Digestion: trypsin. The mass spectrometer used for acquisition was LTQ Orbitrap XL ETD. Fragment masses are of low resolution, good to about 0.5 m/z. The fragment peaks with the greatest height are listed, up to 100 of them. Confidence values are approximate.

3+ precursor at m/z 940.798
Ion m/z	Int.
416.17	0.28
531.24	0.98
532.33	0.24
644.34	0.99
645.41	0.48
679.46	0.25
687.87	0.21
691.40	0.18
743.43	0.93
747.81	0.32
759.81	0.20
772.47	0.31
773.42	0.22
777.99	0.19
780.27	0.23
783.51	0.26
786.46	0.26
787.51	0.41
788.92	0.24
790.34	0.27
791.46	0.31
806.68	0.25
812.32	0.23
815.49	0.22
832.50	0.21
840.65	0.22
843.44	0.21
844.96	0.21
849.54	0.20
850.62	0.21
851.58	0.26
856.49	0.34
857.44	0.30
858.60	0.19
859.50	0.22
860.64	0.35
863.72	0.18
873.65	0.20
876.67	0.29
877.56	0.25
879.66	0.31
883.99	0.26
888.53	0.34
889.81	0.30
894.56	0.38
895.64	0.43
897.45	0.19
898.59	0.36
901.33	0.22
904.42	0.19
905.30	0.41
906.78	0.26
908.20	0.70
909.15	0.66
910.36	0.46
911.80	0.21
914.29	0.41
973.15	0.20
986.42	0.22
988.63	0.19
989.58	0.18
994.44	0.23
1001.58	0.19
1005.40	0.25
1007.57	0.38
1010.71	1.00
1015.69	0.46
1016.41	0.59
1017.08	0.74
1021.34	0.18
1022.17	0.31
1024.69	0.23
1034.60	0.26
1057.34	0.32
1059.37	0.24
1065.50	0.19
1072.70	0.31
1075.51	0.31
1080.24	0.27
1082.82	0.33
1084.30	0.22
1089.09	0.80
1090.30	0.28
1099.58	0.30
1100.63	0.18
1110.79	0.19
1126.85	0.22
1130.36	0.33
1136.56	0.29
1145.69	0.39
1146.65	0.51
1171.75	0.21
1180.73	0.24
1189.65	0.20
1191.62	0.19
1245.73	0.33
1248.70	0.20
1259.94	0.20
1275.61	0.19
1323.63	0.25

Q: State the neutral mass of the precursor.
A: First m/z − 1.00728, then × 3: 2819.372 Da.

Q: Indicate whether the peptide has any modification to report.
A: Reportable modification: yes; carbamidomethylation on C17.

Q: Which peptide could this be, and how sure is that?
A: FITVTEVSENQAQQDNC(cam)LVIDLQR
Match confidence: confident, 99%

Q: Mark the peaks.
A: y(3) +LQR = 416.17, y(4) +D = 531.24, y(5) +I = 644.34, y(6) +V = 743.43, y(7) +L = 856.49, y(10) +DNC(cam) = 1245.73, y(15) 2+ = 908.20, y(18) 2+ +VSE = 1065.50, y(20) 2+ +TE = 1180.73, b(6) = 691.40, b(7) +V = 790.34, b(19) 2+ = 1089.09, b(20) 2+ +I = 1145.69, b(23) 2+ +DLQ = 1323.63, b(20)-H2O 2+ = 1136.56, y(8) or y(17) 2+ = 1016.41, y(4) iso1 = 532.33, y(5) iso1 = 645.41

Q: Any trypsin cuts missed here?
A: It has none.

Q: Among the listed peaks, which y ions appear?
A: y3, y4, y5, y6, y7, y10, y15, y18 and y20.